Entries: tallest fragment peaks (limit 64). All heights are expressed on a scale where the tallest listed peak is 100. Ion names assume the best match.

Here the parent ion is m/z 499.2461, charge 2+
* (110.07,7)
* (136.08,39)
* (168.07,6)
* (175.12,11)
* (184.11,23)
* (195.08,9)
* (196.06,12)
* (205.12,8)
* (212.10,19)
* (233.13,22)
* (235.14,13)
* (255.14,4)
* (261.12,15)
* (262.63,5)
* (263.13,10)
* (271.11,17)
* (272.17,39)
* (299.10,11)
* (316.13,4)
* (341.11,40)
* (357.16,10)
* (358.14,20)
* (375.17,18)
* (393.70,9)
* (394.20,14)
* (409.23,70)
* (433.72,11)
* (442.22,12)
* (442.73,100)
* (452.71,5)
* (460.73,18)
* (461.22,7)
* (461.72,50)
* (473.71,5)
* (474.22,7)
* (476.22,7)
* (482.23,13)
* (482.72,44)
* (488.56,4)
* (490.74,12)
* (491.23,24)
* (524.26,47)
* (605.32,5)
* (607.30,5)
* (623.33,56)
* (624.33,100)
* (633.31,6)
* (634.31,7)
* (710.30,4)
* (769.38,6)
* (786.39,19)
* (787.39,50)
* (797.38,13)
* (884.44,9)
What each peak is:
175.12  y1+ +R
272.17  y2+ +P
409.23  y3+ +H
524.26  y4+ +D
262.63  y4++
623.33  y5+ +V
786.39  y6+ +Y
393.70  y6++
442.22  y7++ +P
212.10  b2+ +NP
375.17  b3+ +Y
255.14  y2-NH3+
605.32  y5-H2O+
195.08  b2-NH3+
357.16  b3-H2O+
358.14  b3-NH3+
184.11  a2+
233.13  int. PY-CO
261.12  int. PY
110.07  H immonium
136.08  Y immonium
Peptide: NPYVDHPR
Est. probability: 99%
Modifications: none | Calculated monoisotopic mass: 996.4777 Da | Matched intensity: 42% | Cleavages seen: 7 of 7 | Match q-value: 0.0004 | From protein: Protein-methionine-sulfoxide reductase catalytic subunit MsrP (msrP, P76342) | Organism: Escherichia coli | Peptide ends: one end was not made by the enzyme | Residues the ladder does not order: none

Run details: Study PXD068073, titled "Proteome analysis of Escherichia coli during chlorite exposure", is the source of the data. Biological source: Escherichia coli. Digested with trypsin. Mass spectrometer: Orbitrap Astral.